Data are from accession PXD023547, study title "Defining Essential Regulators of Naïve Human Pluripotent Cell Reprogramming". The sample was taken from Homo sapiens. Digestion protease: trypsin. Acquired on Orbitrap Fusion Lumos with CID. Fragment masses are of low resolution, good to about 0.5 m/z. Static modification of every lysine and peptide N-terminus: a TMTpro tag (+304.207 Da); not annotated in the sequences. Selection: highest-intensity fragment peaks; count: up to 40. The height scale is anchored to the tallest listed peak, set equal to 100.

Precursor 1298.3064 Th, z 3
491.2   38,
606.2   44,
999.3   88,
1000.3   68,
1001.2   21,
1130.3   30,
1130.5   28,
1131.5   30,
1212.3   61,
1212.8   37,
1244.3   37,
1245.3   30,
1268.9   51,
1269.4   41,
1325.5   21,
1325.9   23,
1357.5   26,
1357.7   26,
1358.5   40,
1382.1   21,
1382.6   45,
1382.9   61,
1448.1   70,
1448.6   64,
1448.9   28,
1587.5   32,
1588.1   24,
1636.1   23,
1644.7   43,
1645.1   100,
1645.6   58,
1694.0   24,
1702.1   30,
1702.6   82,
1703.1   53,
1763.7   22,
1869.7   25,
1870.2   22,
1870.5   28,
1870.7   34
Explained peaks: 999.3 [y8], 1448.1 [b19²⁺], 1000.3 [y8+i], 1212.3 [b15²⁺], 1268.9 [b16²⁺], 1382.6 [b18²⁺], 606.2 [b3], 1644.7 [y24²⁺], 491.2 [b2], 1244.3 [y10], 1587.5 [y23²⁺], 1245.3 [y10+i], 1130.3 [y9], 1702.1 [y25²⁺], 1357.7 [y11], 1325.5 [b17²⁺]
Sequence: ADN(deam)NFNKEQQNAFYEILNMPNLNEEQR
Confidence: low
Alternatives: ADNNFNKEQQN(deam)AFYEILNMPNLNEEQR, very low; ADNN(deam)FNKEQQNAFYEILNMPNLNEEQR, very low; ADNNFN(deam)KEQQNAFYEILNMPNLNEEQR, very low
These differ only in where the modification sits.